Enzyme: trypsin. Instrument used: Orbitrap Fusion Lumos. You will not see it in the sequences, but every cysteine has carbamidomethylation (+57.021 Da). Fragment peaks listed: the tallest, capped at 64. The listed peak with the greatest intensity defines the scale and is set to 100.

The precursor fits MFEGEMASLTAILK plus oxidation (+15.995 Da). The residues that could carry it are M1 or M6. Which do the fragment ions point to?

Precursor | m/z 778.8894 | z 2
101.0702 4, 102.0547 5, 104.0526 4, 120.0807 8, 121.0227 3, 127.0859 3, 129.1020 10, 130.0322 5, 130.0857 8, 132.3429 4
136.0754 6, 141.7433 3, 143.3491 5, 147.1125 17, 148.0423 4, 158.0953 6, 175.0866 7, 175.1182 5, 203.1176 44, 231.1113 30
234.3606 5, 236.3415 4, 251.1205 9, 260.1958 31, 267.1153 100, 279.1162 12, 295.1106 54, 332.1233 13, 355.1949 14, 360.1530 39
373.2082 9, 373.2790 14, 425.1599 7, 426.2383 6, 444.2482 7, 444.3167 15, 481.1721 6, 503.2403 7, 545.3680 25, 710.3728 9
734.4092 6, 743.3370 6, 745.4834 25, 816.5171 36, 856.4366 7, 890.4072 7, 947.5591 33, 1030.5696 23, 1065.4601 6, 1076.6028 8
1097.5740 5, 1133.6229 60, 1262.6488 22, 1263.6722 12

Result: site M1, M[Oxidation]FEGEMASLTAILK. A fit to b2 at 295.1106, y9 at 947.5591 and y11 at 1133.6229 is obtained with M1 and not with M6.

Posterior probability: 99%
Interpreted peaks: 102.0547 imm E, 104.0526 imm M, 120.0807 imm F, 129.1020 y1-H2O, 130.0857 y1-NH3, 147.1125 y1, 231.1113 b2-CH4SO, 260.1958 y2, 267.1153 a2, 295.1106 b2, 360.1530 b3-CH4SO, 373.2082 internal-ASLT, 373.2790 y3, 444.3167 y4, 481.1721 b4, 545.3680 y5, 745.4834 y7, 816.5171 y8, 947.5591 y9, 1076.6028 y10, 1133.6229 y11, 1262.6488 y12